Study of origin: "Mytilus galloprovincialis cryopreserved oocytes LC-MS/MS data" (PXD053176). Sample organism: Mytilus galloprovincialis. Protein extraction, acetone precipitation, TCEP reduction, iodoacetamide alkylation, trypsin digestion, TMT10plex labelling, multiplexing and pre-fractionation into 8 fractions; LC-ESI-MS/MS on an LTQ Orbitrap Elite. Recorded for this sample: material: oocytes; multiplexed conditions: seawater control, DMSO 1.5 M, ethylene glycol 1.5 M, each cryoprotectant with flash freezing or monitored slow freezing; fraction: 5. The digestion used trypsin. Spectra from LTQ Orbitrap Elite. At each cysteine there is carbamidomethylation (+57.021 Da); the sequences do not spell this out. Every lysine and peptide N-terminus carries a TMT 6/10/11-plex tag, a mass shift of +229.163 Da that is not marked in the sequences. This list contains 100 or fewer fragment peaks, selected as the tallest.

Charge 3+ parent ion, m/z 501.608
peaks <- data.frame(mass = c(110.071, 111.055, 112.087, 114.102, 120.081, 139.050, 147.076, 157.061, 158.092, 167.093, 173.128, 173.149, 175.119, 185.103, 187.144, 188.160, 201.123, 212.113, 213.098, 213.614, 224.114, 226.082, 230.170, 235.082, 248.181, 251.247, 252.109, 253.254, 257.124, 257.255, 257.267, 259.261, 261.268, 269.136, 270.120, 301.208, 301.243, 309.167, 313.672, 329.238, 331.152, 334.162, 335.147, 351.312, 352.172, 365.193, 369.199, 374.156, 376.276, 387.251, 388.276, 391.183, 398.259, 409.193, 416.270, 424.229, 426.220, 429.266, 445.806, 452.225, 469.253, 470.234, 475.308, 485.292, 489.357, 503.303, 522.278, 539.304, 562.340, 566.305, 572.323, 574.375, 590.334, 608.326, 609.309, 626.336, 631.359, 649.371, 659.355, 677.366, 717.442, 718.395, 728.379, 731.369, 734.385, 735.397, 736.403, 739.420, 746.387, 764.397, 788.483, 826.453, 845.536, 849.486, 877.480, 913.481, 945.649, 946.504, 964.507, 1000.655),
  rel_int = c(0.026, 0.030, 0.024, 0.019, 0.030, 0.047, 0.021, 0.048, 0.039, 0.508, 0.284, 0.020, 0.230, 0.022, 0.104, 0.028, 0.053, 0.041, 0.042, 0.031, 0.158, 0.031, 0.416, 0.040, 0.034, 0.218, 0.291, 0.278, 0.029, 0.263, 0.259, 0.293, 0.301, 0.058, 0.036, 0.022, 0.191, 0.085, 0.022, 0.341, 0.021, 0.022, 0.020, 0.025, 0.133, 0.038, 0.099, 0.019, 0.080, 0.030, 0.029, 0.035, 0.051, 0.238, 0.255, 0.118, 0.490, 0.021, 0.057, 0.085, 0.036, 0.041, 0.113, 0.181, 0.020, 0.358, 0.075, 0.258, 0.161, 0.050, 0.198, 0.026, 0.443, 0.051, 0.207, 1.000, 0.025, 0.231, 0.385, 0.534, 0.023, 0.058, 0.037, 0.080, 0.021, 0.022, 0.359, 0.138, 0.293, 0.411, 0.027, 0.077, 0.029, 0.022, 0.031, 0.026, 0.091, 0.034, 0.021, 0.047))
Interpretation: HYFSLSQHVR
Confidence: 90%
Runners-up: -
Monoisotopic mass: 1501.7993 Da; Observed mass: 1501.802 Da; Residues whose order the peaks leave open: H1-F3, Q7-V9
Assignments:
mz,ion
175.12,y1
539.30,y4
626.34,y5
313.67,y5++
739.42,y6
826.45,y7
677.37,b3
764.40,b4
877.48,b5
964.51,b6
158.09,y1-NH3
522.28,y4-NH3
608.33,y5-H2O
609.31,y5-NH3
659.36,b3-H2O
746.39,b4-H2O
946.50,b6-H2O
649.37,a3
736.40,a4
849.49,a5
365.19,internal QHV
452.23,internal SQHV
110.07,H immonium
112.09,R-NH3 immonium
120.08,F immonium
230.17,tag ion